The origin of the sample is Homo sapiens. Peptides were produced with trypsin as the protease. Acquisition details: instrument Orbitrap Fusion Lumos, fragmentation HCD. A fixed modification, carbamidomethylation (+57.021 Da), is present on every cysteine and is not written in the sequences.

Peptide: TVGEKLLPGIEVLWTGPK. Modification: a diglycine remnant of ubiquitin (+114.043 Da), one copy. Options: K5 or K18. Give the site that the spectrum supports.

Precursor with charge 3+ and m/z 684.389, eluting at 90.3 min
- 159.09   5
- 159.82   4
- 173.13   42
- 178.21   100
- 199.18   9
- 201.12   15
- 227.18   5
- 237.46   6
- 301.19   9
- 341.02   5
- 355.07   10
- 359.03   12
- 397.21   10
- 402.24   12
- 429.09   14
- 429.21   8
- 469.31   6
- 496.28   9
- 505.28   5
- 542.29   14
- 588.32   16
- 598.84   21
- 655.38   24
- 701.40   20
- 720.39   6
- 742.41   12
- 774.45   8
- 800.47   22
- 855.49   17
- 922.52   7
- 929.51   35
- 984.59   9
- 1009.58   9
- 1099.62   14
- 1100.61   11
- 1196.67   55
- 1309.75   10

It is on K5, making the peptide TVGEK[GG]LLPGIEVLWTGPK. Fits K5, not K18: y(12)++ at 655.38, y(8) at 929.51 and y(11) at 1196.67.

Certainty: very strong, 99%
Fragment annotation: y(11) = 1196.67 | a(2) = 173.13 | y(8) = 929.51 | y(12)++ = 655.38 | y(7) = 800.47 | y(11)++ = 598.84 | y(6) = 701.40 | b(7) = 855.49 | y(5) = 588.32 | b(2) = 201.12 | y(10) = 1099.62 | int(GEK[GG]L) = 542.29 | y(4) = 402.24 | b(6) = 742.41 | int(PGIE) = 397.21 | y(12) = 1309.75 | y(3) = 301.19 | int(LL-CO) = 199.18 | b(9) = 1009.58 | b(9)-H2O++ = 496.28 | int(GEK[GG]) = 429.21 | int(K[GG]LL) = 469.31 | int(LL) = 227.18 | W immonium = 159.09